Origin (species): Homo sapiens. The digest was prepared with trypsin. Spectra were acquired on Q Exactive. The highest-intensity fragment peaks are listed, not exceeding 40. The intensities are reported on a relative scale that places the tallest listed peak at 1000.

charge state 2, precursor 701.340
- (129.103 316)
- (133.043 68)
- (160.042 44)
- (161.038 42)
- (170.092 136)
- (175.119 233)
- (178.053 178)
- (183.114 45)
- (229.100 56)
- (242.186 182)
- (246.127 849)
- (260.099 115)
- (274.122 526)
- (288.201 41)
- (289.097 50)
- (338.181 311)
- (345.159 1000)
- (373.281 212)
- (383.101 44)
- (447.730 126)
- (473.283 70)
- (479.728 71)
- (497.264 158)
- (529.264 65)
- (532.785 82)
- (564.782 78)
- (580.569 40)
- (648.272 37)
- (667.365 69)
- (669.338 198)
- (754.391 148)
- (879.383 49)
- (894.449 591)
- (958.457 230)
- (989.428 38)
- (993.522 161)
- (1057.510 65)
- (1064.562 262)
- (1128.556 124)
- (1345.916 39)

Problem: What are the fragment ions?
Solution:
133.043,a1
175.119,y1
246.127,a2
274.122,b2
288.201,y2
345.159,b3
447.730,y8-CH4SO^2
473.283,y4
479.728,y8^2
497.264,y9-CH4SO^2
529.264,y9^2
532.785,y10-CH4SO^2
564.782,y10^2
667.365,y5
669.338,prec-CH4SO^2
754.391,y6
894.449,y8-CH4SO
958.457,y8
993.522,y9-CH4SO
1057.510,y9
1064.562,y10-CH4SO
1128.556,y10

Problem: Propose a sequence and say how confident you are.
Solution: C(cam)LAVGM(ox)SH(cam)NAIR (high)

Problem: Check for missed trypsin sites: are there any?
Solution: No, none.

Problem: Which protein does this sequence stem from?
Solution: Peroxisome proliferator-activated receptor gamma (PPARG, P37231), residues 198 to 209.

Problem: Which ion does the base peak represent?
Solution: It is b3 at m/z 345.159: the first 3 residues (CLA), charge 1+.